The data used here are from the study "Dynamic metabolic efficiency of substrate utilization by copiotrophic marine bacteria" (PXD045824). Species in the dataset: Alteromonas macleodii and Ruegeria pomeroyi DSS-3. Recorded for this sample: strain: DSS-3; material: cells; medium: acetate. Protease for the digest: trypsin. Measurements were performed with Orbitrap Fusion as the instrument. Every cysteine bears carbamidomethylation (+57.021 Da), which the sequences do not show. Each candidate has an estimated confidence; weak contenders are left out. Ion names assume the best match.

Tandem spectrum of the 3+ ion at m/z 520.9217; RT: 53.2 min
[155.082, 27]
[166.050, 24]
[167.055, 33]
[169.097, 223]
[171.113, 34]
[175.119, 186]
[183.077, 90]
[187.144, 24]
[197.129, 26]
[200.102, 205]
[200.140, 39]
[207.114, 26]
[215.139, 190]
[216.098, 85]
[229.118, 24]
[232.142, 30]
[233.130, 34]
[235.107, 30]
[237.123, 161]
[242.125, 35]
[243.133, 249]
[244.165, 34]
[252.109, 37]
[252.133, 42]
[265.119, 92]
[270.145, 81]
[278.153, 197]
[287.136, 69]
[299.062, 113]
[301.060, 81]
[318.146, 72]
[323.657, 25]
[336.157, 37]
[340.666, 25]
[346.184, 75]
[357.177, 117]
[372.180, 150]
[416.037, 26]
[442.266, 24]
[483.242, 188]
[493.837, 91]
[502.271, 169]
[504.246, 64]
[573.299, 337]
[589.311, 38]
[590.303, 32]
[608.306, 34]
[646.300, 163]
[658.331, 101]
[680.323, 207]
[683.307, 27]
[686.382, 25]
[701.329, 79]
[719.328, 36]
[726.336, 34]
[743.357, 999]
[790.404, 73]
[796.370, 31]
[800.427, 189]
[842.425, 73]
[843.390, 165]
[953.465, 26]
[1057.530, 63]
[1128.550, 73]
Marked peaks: 175.119 [y1 +R], 232.142 [y2 +G], 346.184 [y3 +N], 483.242 [y4 +H], 242.125 [y4^2], 646.300 [y5 +Y], 323.657 [y5^2], 743.357 [y6 +P], 372.180 [y6^2], 842.425 [y7 +V], 1057.530 [y9 +SQ], 1128.550 [y10 +A], 169.097 [b2 +PA], 270.145 [b3 +T], 504.246 [b5 +YA], 719.328 [b7 +SQ], 726.336 [y6-17], 953.465 [y8-17], 252.133 [b3-18], 701.329 [b7-18], 197.129 [int. VP], 207.114 [int. YA-28], 216.098 [int. SQ], 235.107 [int. YA], 237.123 [int. TY-28], 252.109 [int. HN], 265.119 [int. TY], 287.136 [int. ASQ], 318.146 [int. ATY-18], 336.157 [int. ATY]
Best candidate: PATYASQVPYHNGR [99%]
Formula: C69H101N21O21
Calculated monoisotopic mass: 1559.7481 Da
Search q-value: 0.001
From protein: Peptide/nickel/opine uptake family ABC transporter, periplasmic substrate-binding protein (SPO2995, Q5LP55)
Location: 101-114
Neutral mass: 1559.743 Da